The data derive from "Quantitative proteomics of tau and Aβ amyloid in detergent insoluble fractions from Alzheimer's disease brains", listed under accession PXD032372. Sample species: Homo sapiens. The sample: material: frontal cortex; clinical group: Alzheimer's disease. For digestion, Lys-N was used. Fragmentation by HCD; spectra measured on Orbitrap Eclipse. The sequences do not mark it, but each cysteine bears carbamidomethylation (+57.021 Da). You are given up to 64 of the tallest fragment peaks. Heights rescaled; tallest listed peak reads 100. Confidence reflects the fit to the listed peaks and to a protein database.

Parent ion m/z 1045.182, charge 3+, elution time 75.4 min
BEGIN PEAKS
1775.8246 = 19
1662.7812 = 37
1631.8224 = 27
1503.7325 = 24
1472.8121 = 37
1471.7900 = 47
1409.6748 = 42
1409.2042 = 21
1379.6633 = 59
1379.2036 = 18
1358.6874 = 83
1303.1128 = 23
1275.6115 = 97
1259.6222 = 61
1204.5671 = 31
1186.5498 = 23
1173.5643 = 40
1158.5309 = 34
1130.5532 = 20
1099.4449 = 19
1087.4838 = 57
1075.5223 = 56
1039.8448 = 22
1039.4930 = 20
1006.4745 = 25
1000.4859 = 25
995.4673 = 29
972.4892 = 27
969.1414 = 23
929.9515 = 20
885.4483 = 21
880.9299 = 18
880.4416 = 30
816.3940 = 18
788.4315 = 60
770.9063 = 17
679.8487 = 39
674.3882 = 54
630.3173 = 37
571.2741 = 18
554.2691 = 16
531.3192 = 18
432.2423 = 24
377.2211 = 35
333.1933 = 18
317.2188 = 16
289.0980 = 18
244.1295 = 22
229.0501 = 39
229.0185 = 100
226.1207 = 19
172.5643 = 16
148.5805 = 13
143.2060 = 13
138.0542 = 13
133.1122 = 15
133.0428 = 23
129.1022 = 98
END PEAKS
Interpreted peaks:
133.0428: imm C(cam)
244.1295: int DK
289.0980: int CQ
317.2188: y3
377.2211: b3
432.2423: y4
531.3192: y5
571.2741: int PSTGEV
630.3173: b12(2+)
674.3882: b6
679.8487: b13(2+)
788.4315: b7
816.3940: b15(2+)
880.4416: b16(2+)
1000.4859: y9-H2O
1039.4930: prec-NH3(3+)
1075.5223: y10
1173.5643: y22(2+)
1186.5498: y11-H2O
1204.5671: y11
1259.6222: b12
1275.6115: y12
1358.6874: b13
1471.7900: b14
1631.8224: b15
1662.7812: y15
1775.8246: y16
Best hit: KTFPTVNPSTGEVICQVAEGDKEDVDKAV [99%]
Modifications: only the fixed ones
Backbone bonds with an ion: 14 of 28
Protein match: Aldehyde dehydrogenase, mitochondrial (ALDH2, P05091)
Location: 52-80
Stretches of unproven order: K1-F3, P4-V6, P8-E12, G20-D24, K27-V29